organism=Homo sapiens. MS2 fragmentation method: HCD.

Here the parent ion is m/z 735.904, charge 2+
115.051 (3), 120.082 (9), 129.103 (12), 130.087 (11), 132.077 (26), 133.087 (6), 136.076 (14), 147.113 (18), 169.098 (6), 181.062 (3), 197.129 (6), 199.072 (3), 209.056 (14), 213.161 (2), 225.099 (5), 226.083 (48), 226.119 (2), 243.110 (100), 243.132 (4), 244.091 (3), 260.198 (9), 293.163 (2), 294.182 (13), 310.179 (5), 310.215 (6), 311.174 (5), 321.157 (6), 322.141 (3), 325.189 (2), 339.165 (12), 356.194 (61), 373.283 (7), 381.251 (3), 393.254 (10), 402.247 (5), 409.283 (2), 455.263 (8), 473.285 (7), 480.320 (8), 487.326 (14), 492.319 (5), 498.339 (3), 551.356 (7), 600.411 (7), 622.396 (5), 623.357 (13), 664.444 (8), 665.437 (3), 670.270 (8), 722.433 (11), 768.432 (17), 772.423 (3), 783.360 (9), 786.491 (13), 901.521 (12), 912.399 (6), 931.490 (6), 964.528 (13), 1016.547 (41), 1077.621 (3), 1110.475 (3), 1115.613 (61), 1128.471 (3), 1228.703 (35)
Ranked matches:
1. NQIVDDWLNLLK - 99%
Molecular formula: C67H107N17O20 | Monoisotopic mass: 1469.7878 Da | Share of listed intensity explained: 61% | Cleavages seen: 10 of 11 | Protein's organism: Homo sapiens | Measured neutral mass: 1469.793 Da | Stretches of unproven order: N1-Q2
Fragment ions: b2 at 243.110, b3 at 356.194, y9 at 1115.613, b2-NH3 at 226.083, y8 at 1016.547, y10 at 1228.703, y1 at 147.113, y4 at 487.326, y6 at 786.491, b3-NH3 at 339.165, y1-H2O at 129.103, y7 at 901.521, y1-NH3 at 130.087, y2 at 260.198, b4 at 455.263, y5 at 600.411, y3 at 373.283, b2-H2O at 225.099, int. IV at 213.161